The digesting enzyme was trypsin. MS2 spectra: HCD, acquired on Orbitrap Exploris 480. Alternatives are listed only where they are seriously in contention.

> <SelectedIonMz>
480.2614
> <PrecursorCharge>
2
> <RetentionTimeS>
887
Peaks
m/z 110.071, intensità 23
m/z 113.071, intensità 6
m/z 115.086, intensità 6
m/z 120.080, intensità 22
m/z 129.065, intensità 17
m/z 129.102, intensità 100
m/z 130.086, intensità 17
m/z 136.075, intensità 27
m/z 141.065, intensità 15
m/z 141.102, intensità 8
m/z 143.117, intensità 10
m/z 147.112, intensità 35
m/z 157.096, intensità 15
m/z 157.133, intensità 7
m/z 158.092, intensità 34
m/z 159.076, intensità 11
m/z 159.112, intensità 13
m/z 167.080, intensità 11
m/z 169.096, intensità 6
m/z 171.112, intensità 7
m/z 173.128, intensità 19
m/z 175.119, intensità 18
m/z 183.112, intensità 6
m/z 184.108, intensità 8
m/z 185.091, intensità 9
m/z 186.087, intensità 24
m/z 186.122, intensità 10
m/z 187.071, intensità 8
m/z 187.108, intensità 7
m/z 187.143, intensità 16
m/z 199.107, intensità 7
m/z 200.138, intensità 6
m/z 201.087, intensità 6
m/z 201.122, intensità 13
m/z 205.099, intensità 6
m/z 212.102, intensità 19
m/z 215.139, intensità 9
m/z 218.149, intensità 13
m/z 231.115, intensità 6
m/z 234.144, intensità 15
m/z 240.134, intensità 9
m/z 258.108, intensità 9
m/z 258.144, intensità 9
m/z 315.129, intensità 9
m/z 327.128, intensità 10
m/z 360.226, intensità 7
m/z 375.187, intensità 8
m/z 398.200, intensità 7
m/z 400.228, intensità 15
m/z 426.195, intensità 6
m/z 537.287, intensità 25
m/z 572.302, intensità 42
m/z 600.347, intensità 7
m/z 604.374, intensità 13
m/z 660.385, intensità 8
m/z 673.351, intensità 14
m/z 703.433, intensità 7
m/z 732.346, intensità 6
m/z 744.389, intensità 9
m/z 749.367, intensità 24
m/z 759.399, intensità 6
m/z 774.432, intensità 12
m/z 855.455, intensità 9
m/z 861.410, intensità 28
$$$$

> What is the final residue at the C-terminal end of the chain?
Lysine [K].

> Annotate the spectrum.
129.10 = y1-H2O, 130.09 = y1-NH3, 147.11 = y1, 158.09 = a2, 186.09 = b2, 234.14 = y2, 660.39 = y6, 774.43 = y7

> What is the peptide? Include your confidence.
#1 NANAELISK (0.98)

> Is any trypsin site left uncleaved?
Zero.

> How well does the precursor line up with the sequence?
That is an error of -0.1 ppm, since the calculated m/z is 480.2615.